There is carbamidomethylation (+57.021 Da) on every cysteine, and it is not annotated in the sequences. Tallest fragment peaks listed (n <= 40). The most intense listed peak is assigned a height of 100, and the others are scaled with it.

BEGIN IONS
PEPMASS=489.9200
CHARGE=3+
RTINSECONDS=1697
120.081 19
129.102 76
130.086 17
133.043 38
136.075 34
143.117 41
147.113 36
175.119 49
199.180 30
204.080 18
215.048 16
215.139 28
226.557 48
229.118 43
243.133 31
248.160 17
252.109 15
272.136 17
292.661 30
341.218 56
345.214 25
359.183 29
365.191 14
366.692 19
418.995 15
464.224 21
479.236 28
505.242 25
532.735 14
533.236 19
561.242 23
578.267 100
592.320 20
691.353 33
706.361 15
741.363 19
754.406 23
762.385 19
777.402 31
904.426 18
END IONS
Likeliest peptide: INHNINALNSW[+15.9949]R (prob. 0.75)
Peak labels:
175.119 y1
464.224 y3
578.267 y4
691.353 y5
762.385 y6
365.191 b3
479.236 b4
592.320 b5
706.361 b6
777.402 b7
359.183 y2-H2O
561.242 y4-NH3

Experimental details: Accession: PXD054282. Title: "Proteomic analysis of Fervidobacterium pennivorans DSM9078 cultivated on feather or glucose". Material from Fervidobacterium pennivorans DSM 9078 was analysed. Sample details: strain: DSM 9078; genome: CP003260. Protease used: trypsin. Instrument | Orbitrap Exploris 480.